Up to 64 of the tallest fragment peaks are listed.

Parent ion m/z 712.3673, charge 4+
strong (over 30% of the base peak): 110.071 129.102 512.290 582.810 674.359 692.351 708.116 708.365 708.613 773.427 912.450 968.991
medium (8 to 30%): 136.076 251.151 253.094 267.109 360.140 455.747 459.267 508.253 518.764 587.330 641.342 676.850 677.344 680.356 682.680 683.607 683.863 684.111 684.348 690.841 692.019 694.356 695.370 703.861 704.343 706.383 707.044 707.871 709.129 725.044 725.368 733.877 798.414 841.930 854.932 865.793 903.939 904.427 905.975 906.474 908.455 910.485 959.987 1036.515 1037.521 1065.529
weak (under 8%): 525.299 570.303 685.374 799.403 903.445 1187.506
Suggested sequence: DHLRKEEQKSTNIEDLHVSQAVNR
Probability correct: 99%
Also possible: none found
Mods: none
Elemental formula: C118H196N40O42
Explained intensity: 69%
Bonds covered: 14 of 23
Source protein: Centrosomal protein 20 (CEP20, Q96NB1)
Neutral mass: 2845.440 Da
Order not fixed by the main ion series: D1-H2, L3-E7, I13-E14, A21-R24
Peaks accounted for: 459.27 -> y4, 587.33 -> y5, 674.36 -> y6, 773.43 -> y7, 910.49 -> y8, 455.75 -> y8++, 512.29 -> y9++, 798.41 -> y14++, 841.93 -> y15++, 905.98 -> y16++, 253.09 -> b2, 908.46 -> b7, 1036.52 -> b8, 518.76 -> b8++, 582.81 -> b9++, 676.85 -> b11++, 733.88 -> b12++, 854.93 -> b14++, 912.45 -> b15++, 968.99 -> b16++, 1037.52 -> b17++, 692.02 -> b17+++, 725.04 -> b18+++, 903.45 -> b15-H2O++, 903.94 -> b15-NH3++, 959.99 -> b16-H2O++, 707.87 -> precursor-H2O++++, 708.12 -> precursor-NH3++++, 251.15 -> internal HL, 110.07 -> imm. H, 692.35 -> b17+++ 13C, 708.37 -> precursor-NH3++++ 13C, 708.61 -> precursor-NH3++++ 13C2, 906.47 -> y16++ 13C

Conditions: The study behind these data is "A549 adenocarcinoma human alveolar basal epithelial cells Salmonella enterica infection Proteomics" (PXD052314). Organisms in this study: Escherichia coli and Homo sapiens. A549 cells infected with Salmonella enterica; MAPP proteasome-peptide isolation, proteasome pull-down and whole-cell extract; trypsin digestion for shotgun; label-free LC-MS/MS on Orbitrap Exploris 480. Conditions of this sample: strain: A549; material: cells. Enzyme: none (no digestion step). Spectra from Orbitrap Exploris 480, fragmentation method HCD.